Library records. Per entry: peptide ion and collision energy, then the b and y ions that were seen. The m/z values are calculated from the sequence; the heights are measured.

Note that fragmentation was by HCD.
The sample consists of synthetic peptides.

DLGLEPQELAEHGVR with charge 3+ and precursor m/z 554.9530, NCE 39
175.119 / 28 (y1)
229.118 / 71 (b2)
234.638 / 5 (y4 2+)
274.187 / 6 (y2)
286.140 / 81 (b3)
299.159 / 2 (y5 2+)
331.209 / 38 (y3)
334.677 / 6 (y6 2+)
391.219 / 6 (y7 2+)
399.224 / 5 (b4)
455.741 / 4 (y8 2+)
468.268 / 80 (y4)
519.770 / 10 (y9 2+)
528.266 / 2 (b5)
568.296 / 79 (y10 2+)
597.310 / 46 (y5)
632.818 / 1 (y11 2+)
668.347 / 100 (y6)
781.432 / 70 (y7)
910.474 / 86 (y8)
1038.533 / 32 (y9)
1135.585 / 53 (y10)
1264.628 / 2 (y11)

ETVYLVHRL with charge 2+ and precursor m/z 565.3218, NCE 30
231.098 / 25 (b2)
288.203 / 18 (y2)
319.211 / 9 (y5 2+)
330.166 / 17 (b3)
400.742 / 24 (y6 2+)
425.262 / 54 (y3)
450.277 / 23 (y7 2+)
493.229 / 8 (b4)
499.775 / 16 (b8 2+)
500.801 / 8 (y8 2+)
524.330 / 80 (y4)
606.313 / 4 (b5)
637.414 / 78 (y5)
705.382 / 4 (b6)
800.478 / 100 (y6)
899.546 / 31 (y7)
998.542 / 3 (b8)

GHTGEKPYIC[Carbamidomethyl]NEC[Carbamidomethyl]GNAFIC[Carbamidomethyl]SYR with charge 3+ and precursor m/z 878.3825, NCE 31
175.119 / 16 (y1)
195.088 / 100 (b2)
296.135 / 21 (b3)
425.214 / 20 (y3)
482.199 / 19 (b5)
585.245 / 53 (y4)
610.294 / 14 (b6)
698.329 / 38 (y5)
845.397 / 59 (y6)
870.410 / 8 (b8)
894.875 / 14 (b16 2+)
916.435 / 36 (y7)
983.495 / 8 (b9)
1030.477 / 20 (y8)
1087.499 / 80 (y9)
1143.525 / 6 (b10)
1220.030 / 15 (y20 2+)
1247.530 / 56 (y10)
1257.568 / 5 (b11)
1376.572 / 18 (y11)
1386.611 / 14 (b12)
1490.615 / 22 (y12)
1650.646 / 16 (y13)

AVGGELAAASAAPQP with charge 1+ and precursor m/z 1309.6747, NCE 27
244.129 / 3 (y2)
285.156 / 2 (b4)
341.182 / 87 (y3)
412.219 / 29 (y4)
414.198 / 5 (b5)
483.256 / 2 (y5)
527.282 / 22 (b6)
570.288 / 49 (y6)
598.320 / 52 (b7)
641.325 / 43 (y7)
669.357 / 78 (b8)
712.362 / 17 (y8)
740.394 / 90 (b9)
827.426 / 57 (b10)
898.463 / 69 (b11)
969.500 / 100 (b12)
1066.553 / 2 (b13)
1194.611 / 10 (b14)

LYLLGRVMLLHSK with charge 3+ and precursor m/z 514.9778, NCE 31
147.113 / 2 (y1)
234.145 / 10 (y2)
277.155 / 23 (b2)
371.204 / 6 (y3)
390.239 / 3 (b3)
484.288 / 3 (y4)
520.805 / 13 (y9 2+)
577.347 / 32 (y10 2+)
597.372 / 2 (y5)
633.889 / 100 (y11 2+)
715.421 / 34 (y12 2+)
946.554 / 1 (b8)
1059.638 / 3 (b9)

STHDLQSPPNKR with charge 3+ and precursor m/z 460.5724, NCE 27
175.119 / 8 (y1)
189.087 / 12 (b2)
257.658 / 3 (y4 2+)
277.632 / 3 (b5 2+)
303.214 / 1 (y2)
306.185 / 100 (y5 2+)
326.146 / 6 (b3)
341.661 / 8 (b6 2+)
349.701 / 17 (y6 2+)
385.177 / 9 (b7 2+)
413.730 / 4 (y7 2+)
417.257 / 6 (y3)
433.704 / 3 (b8 2+)
441.173 / 18 (b4)
470.272 / 8 (y8 2+)
514.310 / 94 (y4)
527.786 / 35 (y9 2+)
554.257 / 18 (b5)
596.315 / 70 (y10 2+)
611.362 / 83 (y5)
646.839 / 3 (y11 2+)
682.315 / 18 (b6)
698.394 / 36 (y6)
769.348 / 23 (b7)
826.453 / 4 (y7)
939.537 / 3 (y8)